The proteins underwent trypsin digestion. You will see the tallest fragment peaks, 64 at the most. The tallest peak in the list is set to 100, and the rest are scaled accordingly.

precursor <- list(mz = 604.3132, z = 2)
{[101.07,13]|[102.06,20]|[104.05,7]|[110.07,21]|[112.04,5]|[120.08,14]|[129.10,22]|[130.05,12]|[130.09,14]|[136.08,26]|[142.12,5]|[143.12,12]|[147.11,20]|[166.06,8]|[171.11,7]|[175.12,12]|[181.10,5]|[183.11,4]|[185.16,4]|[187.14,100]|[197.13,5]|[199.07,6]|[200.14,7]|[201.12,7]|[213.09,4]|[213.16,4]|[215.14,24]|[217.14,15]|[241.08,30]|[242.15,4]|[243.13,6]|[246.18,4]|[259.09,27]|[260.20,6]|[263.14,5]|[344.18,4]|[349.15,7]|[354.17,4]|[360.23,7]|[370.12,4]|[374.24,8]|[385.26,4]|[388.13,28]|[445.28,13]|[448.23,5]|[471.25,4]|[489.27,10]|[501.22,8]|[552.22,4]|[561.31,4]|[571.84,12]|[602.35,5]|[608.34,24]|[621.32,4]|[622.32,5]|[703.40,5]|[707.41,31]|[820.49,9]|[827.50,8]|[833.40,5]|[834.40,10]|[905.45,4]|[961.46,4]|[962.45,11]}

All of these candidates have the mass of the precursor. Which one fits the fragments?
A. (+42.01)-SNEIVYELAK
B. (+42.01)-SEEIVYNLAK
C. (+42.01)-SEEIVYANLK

C fits best. Count the b and y ions that match: 2 for A, 9 for B and 11 for C.

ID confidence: high
Peak labels: 102.06 = a1, 129.10 = y1-18, 130.05 = b1, 130.09 = y1-17, 136.08 = immonium Y, 147.11 = y1, 241.08 = b2-18, 259.09 = b2, 260.20 = y2, 349.15 = YAN internal, 370.12 = b3-18, 374.24 = y3, 388.13 = b3, 445.28 = y4, 501.22 = b4, 608.34 = y5, 707.41 = y6, 820.49 = y7